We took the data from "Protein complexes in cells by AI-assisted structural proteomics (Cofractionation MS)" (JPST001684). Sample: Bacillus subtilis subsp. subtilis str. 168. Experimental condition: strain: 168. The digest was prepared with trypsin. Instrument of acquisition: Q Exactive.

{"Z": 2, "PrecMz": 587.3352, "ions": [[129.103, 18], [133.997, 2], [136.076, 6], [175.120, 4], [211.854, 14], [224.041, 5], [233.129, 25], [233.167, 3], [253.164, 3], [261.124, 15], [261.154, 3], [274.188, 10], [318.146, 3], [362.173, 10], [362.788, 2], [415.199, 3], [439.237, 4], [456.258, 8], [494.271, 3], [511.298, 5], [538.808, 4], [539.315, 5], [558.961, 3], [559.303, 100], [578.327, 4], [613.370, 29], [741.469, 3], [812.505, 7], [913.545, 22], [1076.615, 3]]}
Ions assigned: {"175.120": "y1 +R", "274.188": "y2 +V", "613.370": "y5 +PLE", "741.469": "y6 +K", "812.505": "y7 +A", "913.545": "y8 +T", "1076.615": "y9 +Y", "538.808": "y9²⁺", "261.124": "b2 +PY", "362.173": "b3 +T", "415.199": "b4-H2O", "233.129": "a2", "578.327": "prec-H2O²⁺", "136.076": "imm. Y"}
Likeliest peptide: PYTAKPLEVR (almost certain)
Modified residues: none; Precursor mass error: +0.4 ppm; Backbone bonds with an ion: 7 of 9; Protein's organism: Bacillus subtilis; Observed mass: 1172.656 Da